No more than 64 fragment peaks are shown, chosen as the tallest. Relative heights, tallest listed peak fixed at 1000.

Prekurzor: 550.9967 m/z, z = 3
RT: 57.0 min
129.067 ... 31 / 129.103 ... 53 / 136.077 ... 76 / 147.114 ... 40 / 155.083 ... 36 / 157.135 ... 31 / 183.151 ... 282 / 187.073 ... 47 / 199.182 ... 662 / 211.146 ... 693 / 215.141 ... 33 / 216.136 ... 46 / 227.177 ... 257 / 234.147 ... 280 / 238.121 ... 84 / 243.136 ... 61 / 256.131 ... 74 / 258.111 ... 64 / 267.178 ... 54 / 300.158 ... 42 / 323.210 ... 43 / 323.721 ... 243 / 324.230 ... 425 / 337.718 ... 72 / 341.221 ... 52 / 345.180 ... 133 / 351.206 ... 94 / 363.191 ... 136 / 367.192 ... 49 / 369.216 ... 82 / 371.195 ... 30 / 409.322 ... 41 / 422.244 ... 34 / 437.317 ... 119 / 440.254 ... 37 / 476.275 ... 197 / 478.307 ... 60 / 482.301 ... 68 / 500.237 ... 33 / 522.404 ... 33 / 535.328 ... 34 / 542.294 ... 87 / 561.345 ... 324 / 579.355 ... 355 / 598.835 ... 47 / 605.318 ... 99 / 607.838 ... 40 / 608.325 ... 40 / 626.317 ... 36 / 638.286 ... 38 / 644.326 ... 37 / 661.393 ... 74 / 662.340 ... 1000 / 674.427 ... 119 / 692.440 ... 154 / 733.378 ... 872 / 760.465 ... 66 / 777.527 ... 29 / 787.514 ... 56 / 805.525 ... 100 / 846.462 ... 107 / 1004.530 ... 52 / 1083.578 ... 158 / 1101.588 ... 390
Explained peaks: {"y1 +K": 147.114, "y2 +S": 234.147, "y3 +E": 363.191, "y4 +I": 476.275, "y5 +E": 605.318, "y6 +G": 662.340, "y7 +A": 733.378, "y7²⁺": 367.192, "y8 +I": 846.462, "y10 +GT": 1004.530, "y11 +P": 1101.588, "y12²⁺ +L": 607.838, "b2 +LL": 227.177, "b3 +P": 324.230, "b4 +L": 437.317, "b8": 805.525, "y1-H2O": 129.103, "y2-H2O": 216.136, "y3-H2O": 345.180, "y6-H2O": 644.326, "y11-H2O": 1083.578, "y11-H2O²⁺": 542.294, "y12-H2O²⁺": 598.835, "b8-H2O": 787.514, "a2": 199.182, "a4": 409.322, "a8": 777.527, "internal AG": 129.067, "internal PG": 155.083, "internal LP-CO": 183.151, "internal GE": 187.073, "internal LP": 211.146, "internal TI": 215.141, "internal PGT-H2O": 238.121, "internal EI": 243.136, "internal PGT": 256.131, "internal AGE": 258.111, "internal GEI": 300.158, "internal LPGT": 369.216, "internal IAGE": 371.195, "internal PGTIA": 440.254, "internal PLLPG": 478.307, "internal PLLPGT": 579.355}
Rank 1: LLPLLPGTIAGEIESK
Confidence in the match: 0.99
Precursor mass error: +4.8 ppm
From protein: Integrin beta-8 (ITGB8, P26012)
Protein's organism: Homo sapiens
Order not shown by the fragments: G7-T8

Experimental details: The sample was sourced from Homo sapiens. Fragmentation was done with HCD.